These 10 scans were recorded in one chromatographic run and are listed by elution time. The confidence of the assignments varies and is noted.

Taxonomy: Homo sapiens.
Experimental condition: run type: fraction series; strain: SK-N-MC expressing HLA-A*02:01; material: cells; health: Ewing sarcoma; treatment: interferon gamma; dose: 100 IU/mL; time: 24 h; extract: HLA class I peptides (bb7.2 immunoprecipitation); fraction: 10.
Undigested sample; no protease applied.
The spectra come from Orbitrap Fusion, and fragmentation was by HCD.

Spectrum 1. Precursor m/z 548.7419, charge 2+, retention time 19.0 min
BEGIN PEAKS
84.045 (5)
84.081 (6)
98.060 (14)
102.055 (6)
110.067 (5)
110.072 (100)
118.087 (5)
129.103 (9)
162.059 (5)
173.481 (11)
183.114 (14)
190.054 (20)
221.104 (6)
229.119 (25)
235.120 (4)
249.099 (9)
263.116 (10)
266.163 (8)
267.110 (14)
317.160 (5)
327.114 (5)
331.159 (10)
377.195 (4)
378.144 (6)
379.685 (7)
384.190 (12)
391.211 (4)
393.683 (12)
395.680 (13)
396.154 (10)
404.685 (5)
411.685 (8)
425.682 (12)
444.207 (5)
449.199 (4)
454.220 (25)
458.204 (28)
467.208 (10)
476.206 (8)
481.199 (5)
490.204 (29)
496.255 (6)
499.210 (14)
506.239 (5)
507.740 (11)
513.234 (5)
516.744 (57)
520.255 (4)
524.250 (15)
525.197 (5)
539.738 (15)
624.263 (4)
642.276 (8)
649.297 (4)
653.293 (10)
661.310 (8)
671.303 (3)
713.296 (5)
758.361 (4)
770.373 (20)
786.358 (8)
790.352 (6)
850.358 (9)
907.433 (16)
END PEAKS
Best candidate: [Acetyl]-M[Oxidation]HKEEHEV
Estimated probability: 0.98
Modifications: acetylation on the N-terminus and oxidation on M1
Protein match: Interferon-induced transmembrane protein 1 (IFITM1, P13164)
Order taken from the database: none
Peak annotations: imm(E-H2O) (84.05); imm(K-NH3) (84.08); imm(E) (102.06); imm(H) (110.07); y1 (118.09); a1 (162.06); b1 (190.05); y2-H2O (229.12); int. EH-H2O (249.10); b2-CH4SO (263.12); int. HK (266.16); int. EH (267.11); b2 (327.11); int. EEH-H2O (378.14); y3 (384.19); b3-CH4SO (391.21); int. EEH (396.15); b6^2 (425.68); y7^2 (454.22); b7-H2O^2 (481.20); b7^2 (490.20); y4 (513.23); precursor-CH4SO^2 (516.74); b4-CH4SO (520.26); int. HKEE (524.25); int. EEHE (525.20); precursor-H2O^2 (539.74); y5-H2O (624.26); y5 (642.28); b5-CH4SO (649.30); b5 (713.30); y6 (770.37); b6-CH4SO (786.36); b6 (850.36); y7 (907.43)

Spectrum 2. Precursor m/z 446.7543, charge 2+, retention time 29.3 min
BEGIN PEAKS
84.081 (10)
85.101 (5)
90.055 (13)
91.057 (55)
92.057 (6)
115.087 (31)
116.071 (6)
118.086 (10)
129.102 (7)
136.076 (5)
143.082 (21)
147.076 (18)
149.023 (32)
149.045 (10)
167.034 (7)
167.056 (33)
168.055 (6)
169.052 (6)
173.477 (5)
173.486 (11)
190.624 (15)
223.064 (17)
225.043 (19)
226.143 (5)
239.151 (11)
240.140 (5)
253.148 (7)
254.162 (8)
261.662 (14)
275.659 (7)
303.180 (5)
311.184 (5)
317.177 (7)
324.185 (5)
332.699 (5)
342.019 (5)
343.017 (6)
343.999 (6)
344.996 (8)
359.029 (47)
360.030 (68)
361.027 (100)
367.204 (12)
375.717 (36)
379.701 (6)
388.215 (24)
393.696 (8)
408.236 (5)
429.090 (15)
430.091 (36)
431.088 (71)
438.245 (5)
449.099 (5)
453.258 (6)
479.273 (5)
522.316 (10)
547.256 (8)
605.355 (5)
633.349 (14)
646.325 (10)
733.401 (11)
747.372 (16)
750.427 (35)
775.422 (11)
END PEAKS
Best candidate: AAPRGPPQV
Estimated probability: 0.70
Peak annotations: a2 (115.09); y1 (118.09); b2 (143.08); b6^2 (275.66); int. PRG (311.18); b7^2 (324.19); y7-NH3^2 (367.20); y7^2 (375.72); b8-NH3^2 (379.70); b8^2 (388.22); int. PRGP (408.24); precursor-NH3^2 (438.25); b5 (453.26); int. PRGPPQ (633.35); y7-NH3 (733.40); y7 (750.43); b8 (775.42)

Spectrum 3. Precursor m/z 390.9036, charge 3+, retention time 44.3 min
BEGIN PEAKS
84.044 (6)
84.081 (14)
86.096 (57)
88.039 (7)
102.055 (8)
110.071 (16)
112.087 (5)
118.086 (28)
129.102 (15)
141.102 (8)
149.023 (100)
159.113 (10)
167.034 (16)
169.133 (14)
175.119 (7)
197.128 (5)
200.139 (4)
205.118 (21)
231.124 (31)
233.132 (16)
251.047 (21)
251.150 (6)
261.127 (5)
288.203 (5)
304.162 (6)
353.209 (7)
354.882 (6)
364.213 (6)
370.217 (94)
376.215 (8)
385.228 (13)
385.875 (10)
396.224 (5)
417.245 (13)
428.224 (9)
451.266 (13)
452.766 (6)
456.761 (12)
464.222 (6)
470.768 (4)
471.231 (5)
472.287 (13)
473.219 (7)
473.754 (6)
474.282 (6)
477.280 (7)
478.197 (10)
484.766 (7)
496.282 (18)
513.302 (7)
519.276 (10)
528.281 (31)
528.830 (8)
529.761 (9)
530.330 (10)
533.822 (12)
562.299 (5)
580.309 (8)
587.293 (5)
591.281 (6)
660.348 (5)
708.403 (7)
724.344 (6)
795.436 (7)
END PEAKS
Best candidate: no peptide assigned

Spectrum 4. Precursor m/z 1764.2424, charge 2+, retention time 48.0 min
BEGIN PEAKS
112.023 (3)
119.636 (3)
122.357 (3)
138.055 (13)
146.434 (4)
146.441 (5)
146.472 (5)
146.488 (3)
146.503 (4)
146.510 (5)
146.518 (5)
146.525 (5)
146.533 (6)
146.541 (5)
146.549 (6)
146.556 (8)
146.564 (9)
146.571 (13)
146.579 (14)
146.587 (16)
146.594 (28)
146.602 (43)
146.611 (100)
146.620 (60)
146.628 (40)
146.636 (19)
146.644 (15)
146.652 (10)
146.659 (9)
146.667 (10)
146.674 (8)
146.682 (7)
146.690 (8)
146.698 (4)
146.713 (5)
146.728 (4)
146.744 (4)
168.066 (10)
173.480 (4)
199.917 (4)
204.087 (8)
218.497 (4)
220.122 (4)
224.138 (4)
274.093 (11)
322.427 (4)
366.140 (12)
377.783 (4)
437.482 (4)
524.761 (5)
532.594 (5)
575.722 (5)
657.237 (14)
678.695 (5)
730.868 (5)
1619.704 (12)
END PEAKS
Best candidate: none found

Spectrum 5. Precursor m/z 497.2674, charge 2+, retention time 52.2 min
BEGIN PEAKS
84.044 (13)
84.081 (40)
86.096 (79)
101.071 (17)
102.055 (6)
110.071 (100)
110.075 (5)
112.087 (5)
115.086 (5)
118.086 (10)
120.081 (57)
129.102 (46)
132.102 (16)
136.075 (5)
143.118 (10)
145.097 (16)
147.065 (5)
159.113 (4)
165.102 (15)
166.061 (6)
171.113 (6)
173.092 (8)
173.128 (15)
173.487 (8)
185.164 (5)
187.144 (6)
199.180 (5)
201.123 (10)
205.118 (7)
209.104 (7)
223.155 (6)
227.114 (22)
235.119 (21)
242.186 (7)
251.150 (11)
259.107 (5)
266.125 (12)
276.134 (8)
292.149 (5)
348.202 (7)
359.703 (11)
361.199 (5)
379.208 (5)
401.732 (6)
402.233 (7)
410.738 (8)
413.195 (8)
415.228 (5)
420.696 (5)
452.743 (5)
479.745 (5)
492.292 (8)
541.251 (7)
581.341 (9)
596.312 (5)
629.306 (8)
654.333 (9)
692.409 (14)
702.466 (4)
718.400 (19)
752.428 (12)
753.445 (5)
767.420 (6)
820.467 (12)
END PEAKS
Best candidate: FQHQIIHA
Estimated probability: 0.90
Modifications: none
Protein match: Zinc finger protein 7 (ZNF7, P17097)
Order taken from the database: F1-Q2
Peak annotations: imm(Q-NH3) (84.04); imm(L/I) (86.10); imm(Q) (101.07); imm(H) (110.07); imm(F) (120.08); y2-H2O (209.10); int. IH-CO (223.16); y2 (227.11); int. IH (251.15); b2-NH3 (259.11); int. QH (266.13); b2 (276.13); y6^2 (359.70); int. HQI (379.21); b3 (413.20); b7^2 (452.74); int. HQII (492.29); b4 (541.25); y5 (581.34); b5 (654.33); y6 (718.40); b6 (767.42)

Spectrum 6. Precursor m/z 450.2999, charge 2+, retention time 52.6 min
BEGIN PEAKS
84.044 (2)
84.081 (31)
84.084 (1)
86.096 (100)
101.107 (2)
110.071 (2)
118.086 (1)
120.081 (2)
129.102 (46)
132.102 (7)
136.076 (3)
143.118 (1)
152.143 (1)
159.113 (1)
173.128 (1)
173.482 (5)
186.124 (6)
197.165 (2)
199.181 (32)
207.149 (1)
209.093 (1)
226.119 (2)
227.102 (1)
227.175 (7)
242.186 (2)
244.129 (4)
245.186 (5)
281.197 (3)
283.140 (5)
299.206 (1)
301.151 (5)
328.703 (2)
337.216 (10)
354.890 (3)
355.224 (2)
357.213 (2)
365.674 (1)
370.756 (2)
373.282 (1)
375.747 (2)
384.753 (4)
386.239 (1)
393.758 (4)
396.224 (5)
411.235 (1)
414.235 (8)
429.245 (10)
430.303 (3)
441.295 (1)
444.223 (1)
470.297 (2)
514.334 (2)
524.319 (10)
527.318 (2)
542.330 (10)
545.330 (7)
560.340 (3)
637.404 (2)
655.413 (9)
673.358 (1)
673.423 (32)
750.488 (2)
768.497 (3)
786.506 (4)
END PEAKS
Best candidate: LIKDGKLI
Estimated probability: 0.98
Modifications: none
Protein match: Large ribosomal subunit protein uL3 (RPL3, P39023)
Order taken from the database: none
Peak annotations: imm(K-NH3) (84.08); imm(L/I) (86.10); imm(K) (101.11); y1 (132.10); int. GK (186.12); a2 (199.18); b2 (227.18); int. IK (242.19); int. KD (244.13); y2 (245.19); int. GKL (299.21); int. KDG (301.15); y6-NH3^2 (328.70); y6^2 (337.22); int. IKD (357.21); y3 (373.28); b7-H2O^2 (375.75); b7^2 (384.75); y7^2 (393.76); int. IKDG (414.24); int. KDGK (429.25); y4 (430.30); precursor-H2O^2 (441.30); b4 (470.30); b5 (527.32); y5 (545.33); b6-H2O (637.40); b6 (655.41); y6 (673.42); b7-H2O (750.49); b7 (768.50); y7 (786.51)

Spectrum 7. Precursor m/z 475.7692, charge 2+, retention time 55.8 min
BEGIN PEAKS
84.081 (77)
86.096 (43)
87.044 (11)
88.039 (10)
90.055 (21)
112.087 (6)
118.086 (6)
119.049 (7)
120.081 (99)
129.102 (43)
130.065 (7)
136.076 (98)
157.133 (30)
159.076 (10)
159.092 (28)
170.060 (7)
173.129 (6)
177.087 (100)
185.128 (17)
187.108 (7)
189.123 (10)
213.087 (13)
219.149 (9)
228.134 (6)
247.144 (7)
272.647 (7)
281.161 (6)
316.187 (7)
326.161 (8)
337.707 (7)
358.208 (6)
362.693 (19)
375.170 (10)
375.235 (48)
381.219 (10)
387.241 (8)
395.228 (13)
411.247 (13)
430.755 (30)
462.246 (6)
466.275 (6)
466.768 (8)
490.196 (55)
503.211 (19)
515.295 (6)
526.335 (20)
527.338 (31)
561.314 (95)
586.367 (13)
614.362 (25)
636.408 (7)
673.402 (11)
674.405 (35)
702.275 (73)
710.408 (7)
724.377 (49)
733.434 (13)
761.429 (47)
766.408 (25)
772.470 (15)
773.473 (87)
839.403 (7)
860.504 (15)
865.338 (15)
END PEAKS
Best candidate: unassigned
Several fragments fit a peptide of similar m/z: KMDDPDYWRTV, 3+, precursor 475.89. Ions: y1 (118.09); b3 (375.17); y3 (375.24); b4 (490.20); y4 (561.31); b6 (702.28); y5 (724.38); y6 (839.40); b7 (865.34)

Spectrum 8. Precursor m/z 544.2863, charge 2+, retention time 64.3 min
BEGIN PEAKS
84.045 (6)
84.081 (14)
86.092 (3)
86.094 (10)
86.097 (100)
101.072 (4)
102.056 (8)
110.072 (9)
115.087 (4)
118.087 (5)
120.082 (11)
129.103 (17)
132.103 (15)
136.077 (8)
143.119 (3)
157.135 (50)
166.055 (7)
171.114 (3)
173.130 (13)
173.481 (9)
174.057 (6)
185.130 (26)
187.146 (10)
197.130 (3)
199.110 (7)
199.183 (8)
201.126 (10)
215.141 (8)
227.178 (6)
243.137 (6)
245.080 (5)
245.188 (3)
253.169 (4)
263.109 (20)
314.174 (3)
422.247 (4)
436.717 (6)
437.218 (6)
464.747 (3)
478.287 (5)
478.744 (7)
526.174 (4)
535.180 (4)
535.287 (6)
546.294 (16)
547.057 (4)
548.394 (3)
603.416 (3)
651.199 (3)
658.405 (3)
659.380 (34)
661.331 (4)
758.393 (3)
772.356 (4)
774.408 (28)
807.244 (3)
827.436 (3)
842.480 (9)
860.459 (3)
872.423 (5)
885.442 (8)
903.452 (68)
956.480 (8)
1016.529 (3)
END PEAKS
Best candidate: ALEDIREEL
Estimated probability: 0.90
Other possibilities: ALEDIEREI [0.05]
The fragments do not clearly separate these candidates.
Modifications: none
Protein match: Nuclear valosin-containing protein-like (NVL, O15381)
Order taken from the database: R6-E7
Peak annotations (best match): imm(E-H2O) (84.05); imm(L/I) (86.10); imm(E) (102.06); y1 (132.10); a2 (157.14); b2 (185.13); y2-H2O (243.14); int. ED (245.08); b3 (314.17); b8^2 (478.74); precursor-H2O^2 (535.29); y4 (546.29); y5 (659.38); y6 (774.41); b7 (827.44); y7-H2O (885.44); y7 (903.45); b8 (956.48); y8 (1016.53)

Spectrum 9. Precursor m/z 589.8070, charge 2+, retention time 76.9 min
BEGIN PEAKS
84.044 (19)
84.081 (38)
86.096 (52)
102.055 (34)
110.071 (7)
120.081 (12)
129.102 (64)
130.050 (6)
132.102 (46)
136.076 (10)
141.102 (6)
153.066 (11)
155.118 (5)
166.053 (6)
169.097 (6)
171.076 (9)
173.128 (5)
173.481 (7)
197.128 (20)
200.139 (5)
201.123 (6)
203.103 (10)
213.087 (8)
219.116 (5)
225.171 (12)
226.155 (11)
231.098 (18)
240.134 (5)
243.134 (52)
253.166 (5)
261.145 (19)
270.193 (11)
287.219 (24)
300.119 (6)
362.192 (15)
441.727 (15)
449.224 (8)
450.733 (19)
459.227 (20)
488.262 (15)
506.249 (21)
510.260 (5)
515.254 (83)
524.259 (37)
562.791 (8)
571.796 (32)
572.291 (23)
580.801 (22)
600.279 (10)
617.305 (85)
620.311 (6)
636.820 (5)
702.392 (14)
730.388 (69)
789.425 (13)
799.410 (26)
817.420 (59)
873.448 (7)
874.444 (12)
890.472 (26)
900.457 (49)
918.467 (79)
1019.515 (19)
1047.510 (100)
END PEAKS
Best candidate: unidentified

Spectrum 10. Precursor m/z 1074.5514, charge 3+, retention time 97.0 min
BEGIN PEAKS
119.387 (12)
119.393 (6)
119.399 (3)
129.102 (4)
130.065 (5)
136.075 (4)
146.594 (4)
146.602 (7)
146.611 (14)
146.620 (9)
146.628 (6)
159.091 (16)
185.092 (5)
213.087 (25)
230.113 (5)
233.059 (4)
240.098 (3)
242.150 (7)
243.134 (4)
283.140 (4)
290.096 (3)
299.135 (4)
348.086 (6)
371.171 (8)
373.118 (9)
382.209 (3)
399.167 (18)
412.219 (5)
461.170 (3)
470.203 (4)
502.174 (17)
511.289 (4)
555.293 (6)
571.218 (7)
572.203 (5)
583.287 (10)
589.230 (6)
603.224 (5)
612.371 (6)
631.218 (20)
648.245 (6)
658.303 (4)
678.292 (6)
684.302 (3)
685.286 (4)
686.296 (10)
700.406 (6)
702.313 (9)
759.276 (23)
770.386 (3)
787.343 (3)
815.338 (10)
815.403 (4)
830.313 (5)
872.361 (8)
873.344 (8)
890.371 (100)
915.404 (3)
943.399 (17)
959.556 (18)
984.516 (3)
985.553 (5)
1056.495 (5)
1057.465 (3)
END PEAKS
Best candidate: unknown